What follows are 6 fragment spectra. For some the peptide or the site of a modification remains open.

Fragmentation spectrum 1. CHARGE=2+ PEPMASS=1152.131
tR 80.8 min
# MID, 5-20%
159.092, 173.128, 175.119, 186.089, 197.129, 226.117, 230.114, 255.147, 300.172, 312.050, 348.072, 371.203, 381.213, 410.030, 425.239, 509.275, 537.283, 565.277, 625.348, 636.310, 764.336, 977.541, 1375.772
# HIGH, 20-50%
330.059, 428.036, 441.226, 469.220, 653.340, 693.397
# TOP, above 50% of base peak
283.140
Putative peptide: PGQWIAIYGLGGLGNLALQYAK 90%
Modifications: none | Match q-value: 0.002
Fragment annotation:
imm W: 159.09
int. GQ: 186.09
a3+: 255.15
b3+: 283.14
int. WI: 300.17
y3+: 381.21
a4+: 441.23
b4+: 469.22
y4+: 509.28
b5-NH3+: 565.28
a6+: 625.35
b6-NH3+: 636.31
b6+: 653.34
y6+: 693.40
y9+: 977.54

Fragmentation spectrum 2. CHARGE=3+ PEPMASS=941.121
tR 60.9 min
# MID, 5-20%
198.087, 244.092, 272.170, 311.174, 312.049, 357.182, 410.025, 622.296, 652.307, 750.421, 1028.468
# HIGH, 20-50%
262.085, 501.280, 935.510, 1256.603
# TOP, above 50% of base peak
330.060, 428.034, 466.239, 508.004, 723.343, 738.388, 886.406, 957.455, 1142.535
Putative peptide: VIAHSALGWVGC(+57.02)ANELNAAYAADGYAR selected as M+1 55%; or VIAHSALGWVGC(+57.02)AN(+0.98)ELNAAYAADGYAR 30%
Fragment annotation (first sequence):
int. NE: 244.09
y4+: 466.24
y6+: 652.31
y7+: 723.34
y8+: 886.41
b9+: 935.51
y9+: 957.46
y10+: 1028.47
y11+: 1142.54

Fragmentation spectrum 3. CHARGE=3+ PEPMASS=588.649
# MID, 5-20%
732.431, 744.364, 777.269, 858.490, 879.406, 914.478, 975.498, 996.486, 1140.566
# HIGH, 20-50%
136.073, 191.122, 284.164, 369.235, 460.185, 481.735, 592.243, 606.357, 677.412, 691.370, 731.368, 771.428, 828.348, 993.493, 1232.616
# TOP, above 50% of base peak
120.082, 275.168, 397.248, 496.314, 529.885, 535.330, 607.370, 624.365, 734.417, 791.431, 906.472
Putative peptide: SPVIVQFSN(+0.98)GGAAFIAGK 98%
Modifications: deamidation on N9 | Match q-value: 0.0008
Fragment annotation:
imm F: 120.08
y3+: 275.17
b3+: 284.16
b4+: 397.25
b5+: 496.31
y5+: 535.33
y6+: 606.36
b6+: 624.37
y8+: 734.42
b7+: 771.43
y9+: 791.43
y10+: 906.47
y11-H2O+: 975.50
y11+: 993.49
y12+: 1140.57

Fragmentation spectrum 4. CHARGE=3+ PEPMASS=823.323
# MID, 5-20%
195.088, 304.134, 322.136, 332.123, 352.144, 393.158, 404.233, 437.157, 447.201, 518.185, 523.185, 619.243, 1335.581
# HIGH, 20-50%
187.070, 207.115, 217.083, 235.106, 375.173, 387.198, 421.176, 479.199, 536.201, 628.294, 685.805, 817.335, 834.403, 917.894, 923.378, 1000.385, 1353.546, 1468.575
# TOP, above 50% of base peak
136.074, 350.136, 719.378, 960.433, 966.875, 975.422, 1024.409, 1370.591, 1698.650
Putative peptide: ADYADSFTEN(+0.98)GT(+79.97)HGSDSVESAAR 85%
Modifications: deamidation on N10 and phosphorylation on T12 | Protein match: Nucleoside diphosphate kinase (ndk, A6TCD7) | Protein positions: 105-127
Fragment annotation:
imm Y: 136.07
b2+: 187.07
int. HG: 195.09
int. ES: 217.08
a3+: 322.14
b3-H2O+: 332.12
b3+: 350.14
y4-NH3+: 387.20
y4+: 404.23
b4+: 421.18
b5-H2O+: 518.19
b5+: 536.20
y13-H3PO4++: 628.29
y14-H3PO4++: 685.81
y7+: 719.38
parent-H2O+++: 817.34
y8+: 834.40
y18-H3PO4++: 917.89
y17++: 923.38
y10-H2O+: 960.43
y18++: 966.88
y19-H3PO4++: 975.42
b9+: 1000.39
y19++: 1024.41
y13+: 1353.55
y14-H3PO4+: 1370.59
y14+: 1468.58
y16+: 1698.65

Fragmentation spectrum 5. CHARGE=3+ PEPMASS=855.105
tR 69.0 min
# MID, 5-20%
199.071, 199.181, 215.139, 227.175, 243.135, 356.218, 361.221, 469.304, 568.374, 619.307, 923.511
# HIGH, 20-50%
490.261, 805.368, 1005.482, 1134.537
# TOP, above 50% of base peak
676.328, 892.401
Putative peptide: IELQSQLSM(+15.99)KAALEDTLAETEAR 60%
Fragment annotation:
a2+: 215.14
b2+: 243.14
b3+: 356.22
y6+: 676.33
y9+: 1005.48
y10+: 1134.54

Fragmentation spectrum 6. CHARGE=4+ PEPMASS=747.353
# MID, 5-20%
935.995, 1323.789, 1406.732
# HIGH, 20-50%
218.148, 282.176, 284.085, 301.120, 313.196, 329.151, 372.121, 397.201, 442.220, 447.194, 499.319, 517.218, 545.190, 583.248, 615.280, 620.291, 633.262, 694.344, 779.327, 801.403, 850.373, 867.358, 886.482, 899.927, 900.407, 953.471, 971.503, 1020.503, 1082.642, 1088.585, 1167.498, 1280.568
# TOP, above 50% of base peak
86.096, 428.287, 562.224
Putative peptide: (+57.02)-GANFDAYAGQDIVSNASC(+57.02)TTNC(+57.02)LAPLAK 40%
Fragment annotation:
imm L/I: 86.10
y2+: 218.15
y4+: 428.29
b4+: 447.19
y5+: 499.32
b5-NH3+: 545.19
b5+: 562.22
b6+: 633.26
b8+: 867.36
y8+: 886.48
y10+: 1088.59
b12+: 1280.57

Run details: The sample is from Klebsiella pneumoniae. The proteins underwent trypsin digestion. MS instrument: TripleTOF 5600.